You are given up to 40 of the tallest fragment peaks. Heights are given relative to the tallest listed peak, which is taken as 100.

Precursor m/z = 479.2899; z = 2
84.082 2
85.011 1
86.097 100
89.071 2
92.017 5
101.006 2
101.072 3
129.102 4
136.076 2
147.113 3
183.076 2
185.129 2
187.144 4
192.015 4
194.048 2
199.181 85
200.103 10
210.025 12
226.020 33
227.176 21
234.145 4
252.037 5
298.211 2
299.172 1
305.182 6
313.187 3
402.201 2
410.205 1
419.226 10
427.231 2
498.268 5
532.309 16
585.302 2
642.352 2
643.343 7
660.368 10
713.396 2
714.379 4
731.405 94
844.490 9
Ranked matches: {"LIAQLNASK": "99%"}
PTMs: none | Formula: C42H76N12O13 | Monoisotopic mass: 956.5655 Da | Backbone bonds with an ion: 8 of 8 | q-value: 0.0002 | Protein match: Gliding motility-associated C-terminal domain-containing protein (SAMN05444388_101192, A0A1M5G014) | Protein positions: 356-364 | Order not shown by the fragments: none
What each peak is: 84.082 imm(K-NH3) | 86.097 imm(L/I) | 101.072 imm(Q) | 129.102 y1-H2O | 147.113 y1 | 185.129 internal IA | 199.181 a2 | 200.103 internal AQ | 227.176 b2 | 234.145 y2 | 298.211 b3 | 299.172 internal LNA | 305.182 y3 | 313.187 internal IAQ | 402.201 y4-NH3 | 419.226 y4 | 427.231 internal AQLN | 532.309 y5 | 642.352 y6-H2O | 643.343 y6-NH3 | 660.368 y6 | 713.396 y7-H2O | 714.379 y7-NH3 | 731.405 y7 | 844.490 y8

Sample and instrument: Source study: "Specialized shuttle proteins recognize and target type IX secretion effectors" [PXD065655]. Sample: Flavobacterium johnsoniae. Conditions of this sample: strain: CJ1827 (streptomycin-resistant derivative of ATCC 17061); material: cell lysate; medium: Casitone Yeast Extract (CYE); extract: anti-GFP co-immunoprecipitation after DSSO cross-linking. Protein digestion was performed with trypsin. What were the spectra measured on? Q Exactive Plus. Note that fragments of known charge are reported as if singly charged.